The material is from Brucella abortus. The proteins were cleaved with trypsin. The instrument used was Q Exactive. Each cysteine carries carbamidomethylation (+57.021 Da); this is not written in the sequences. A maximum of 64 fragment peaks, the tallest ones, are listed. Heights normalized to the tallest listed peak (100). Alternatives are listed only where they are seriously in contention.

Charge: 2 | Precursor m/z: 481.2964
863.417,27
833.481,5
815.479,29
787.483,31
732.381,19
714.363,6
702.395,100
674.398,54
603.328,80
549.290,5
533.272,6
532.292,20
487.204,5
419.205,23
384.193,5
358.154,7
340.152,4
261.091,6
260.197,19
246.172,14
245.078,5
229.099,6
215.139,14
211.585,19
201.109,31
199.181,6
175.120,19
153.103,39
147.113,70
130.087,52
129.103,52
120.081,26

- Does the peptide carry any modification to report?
  No, there is none to report.

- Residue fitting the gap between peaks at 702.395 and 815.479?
  Delta = 113.084; match: leucine or isoleucine (L/I) (residue mass 113.084).

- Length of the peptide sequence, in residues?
  Peptide length = 8 residues.

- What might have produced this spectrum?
  RFDIAVLK
Est. probability: 0.99

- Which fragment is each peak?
    702.395 b6
  603.328 b5
  147.113 y1
  674.398 a6
  130.087 y1-NH3
  129.103 y1-H2O
  787.483 a7
  815.479 b7
  120.081 immonium F
  419.205 b3
  532.292 b4
  260.197 y2

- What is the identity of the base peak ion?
  m/z 702.395: b6, the first 6 residues (RFDIAV), charge 1+.

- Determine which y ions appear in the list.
  y1 and y2.

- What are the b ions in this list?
  b3, b4, b5, b6 and b7.